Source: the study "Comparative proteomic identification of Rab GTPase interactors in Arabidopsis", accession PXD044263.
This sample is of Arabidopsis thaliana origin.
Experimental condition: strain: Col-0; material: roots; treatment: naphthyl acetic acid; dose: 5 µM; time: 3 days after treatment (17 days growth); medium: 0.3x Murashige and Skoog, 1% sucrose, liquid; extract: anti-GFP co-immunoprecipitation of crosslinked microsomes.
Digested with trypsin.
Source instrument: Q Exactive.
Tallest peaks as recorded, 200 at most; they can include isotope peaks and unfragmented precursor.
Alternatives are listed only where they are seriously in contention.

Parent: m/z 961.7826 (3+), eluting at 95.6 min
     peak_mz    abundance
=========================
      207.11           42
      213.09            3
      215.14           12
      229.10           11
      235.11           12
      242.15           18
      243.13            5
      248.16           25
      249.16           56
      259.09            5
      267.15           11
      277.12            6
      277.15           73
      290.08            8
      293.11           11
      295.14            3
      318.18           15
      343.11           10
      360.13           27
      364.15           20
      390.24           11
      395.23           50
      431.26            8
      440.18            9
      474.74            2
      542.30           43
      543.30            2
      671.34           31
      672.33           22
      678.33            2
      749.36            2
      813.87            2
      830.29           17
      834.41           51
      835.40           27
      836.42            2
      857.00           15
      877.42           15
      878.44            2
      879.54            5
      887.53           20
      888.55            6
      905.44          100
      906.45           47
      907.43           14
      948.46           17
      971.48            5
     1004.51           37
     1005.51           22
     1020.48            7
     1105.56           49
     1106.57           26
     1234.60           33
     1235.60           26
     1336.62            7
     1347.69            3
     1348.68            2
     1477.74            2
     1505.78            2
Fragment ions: 248.16 y2, 395.23 y3, 542.30 y4, 671.34 y5, 834.41 y6, 905.44 y7, 1004.51 y8, 1105.56 y9, 1234.60 y10, 1347.69 y11, 277.15 b2, 390.24 b3, 678.33 b5, 749.36 b6, 877.42 b7, 948.46 b8, 249.16 a2, 207.11 internal AY-CO, 215.14 internal EL-CO, 235.11 internal AY, 242.15 internal LQ, 243.13 internal EL, 267.15 internal FF-CO, 290.08 internal C(cam)E, 293.11 internal YE, 295.14 internal FF, 360.13 internal QC(cam)A, 364.15 internal AYE, 440.18 internal YEF, 543.30 y4 13C, 1005.51 y8 13C, 1106.57 y9 13C, 1235.60 y10 13C
Best hit: LYLQC(cam)AQAANNC(cam)ELETVAYEFFTK, probability 0.99
PTMs: carbamidomethylation on C5 and carbamidomethylation on C12
Formula: C128H191N31O41S2
Calculated mass: 2882.3255 Da
Mass error: +0.2 ppm
Matched intensity: 76%